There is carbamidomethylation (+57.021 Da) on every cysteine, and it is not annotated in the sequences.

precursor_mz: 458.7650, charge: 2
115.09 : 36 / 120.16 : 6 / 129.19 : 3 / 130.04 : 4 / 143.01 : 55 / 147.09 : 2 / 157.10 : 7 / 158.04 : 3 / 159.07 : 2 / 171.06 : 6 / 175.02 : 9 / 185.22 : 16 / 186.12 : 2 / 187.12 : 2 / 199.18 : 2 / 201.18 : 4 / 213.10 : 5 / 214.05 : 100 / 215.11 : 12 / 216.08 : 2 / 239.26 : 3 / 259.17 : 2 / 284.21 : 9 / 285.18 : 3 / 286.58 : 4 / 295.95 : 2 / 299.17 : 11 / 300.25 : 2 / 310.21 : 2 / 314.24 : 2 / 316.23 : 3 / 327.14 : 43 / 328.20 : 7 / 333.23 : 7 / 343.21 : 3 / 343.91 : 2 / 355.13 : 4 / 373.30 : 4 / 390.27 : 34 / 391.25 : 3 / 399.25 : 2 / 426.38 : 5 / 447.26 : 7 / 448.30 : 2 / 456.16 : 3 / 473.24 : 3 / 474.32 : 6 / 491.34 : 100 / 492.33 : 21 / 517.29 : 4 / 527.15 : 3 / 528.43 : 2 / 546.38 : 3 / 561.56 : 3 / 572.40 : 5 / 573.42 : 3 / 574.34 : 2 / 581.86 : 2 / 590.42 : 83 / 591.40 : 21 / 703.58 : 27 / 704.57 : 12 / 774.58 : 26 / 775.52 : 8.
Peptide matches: {"[Carbamyl]-VALVTGGTR": 0.90}
Formula: C38H69N13O13 | Precursor mass error: +1.8 ppm | Bond coverage: 7 of 8 | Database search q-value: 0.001 | Precursor neutral mass: 915.515 Da | Order not fixed by the main ion series: G7-T8
Peak assignments:
214.05,b2
491.34,y5
590.42,y6
143.01,b1
327.14,b3
115.09,a1
390.27,y4
703.58,y7
774.58,y8
492.33,y5 13C
591.40,y6 13C
704.57,y7 13C
299.17,a3
175.02,y1
775.52,y8 13C
333.23,y3
474.32,y5-NH3
572.40,y6-H2O
426.38,b4
373.30,y4-NH3
391.25,y4 13C
473.24,y5-H2O
316.23,y3-NH3

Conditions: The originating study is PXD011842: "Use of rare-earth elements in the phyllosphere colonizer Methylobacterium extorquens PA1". organism=Methylorubrum extorquens PA1. Proteins were subjected to digestion with trypsin. Mass spectrometer: Orbitrap Fusion. Fragmentation method: HCD. Fragment tolerance: 0.5 m/z.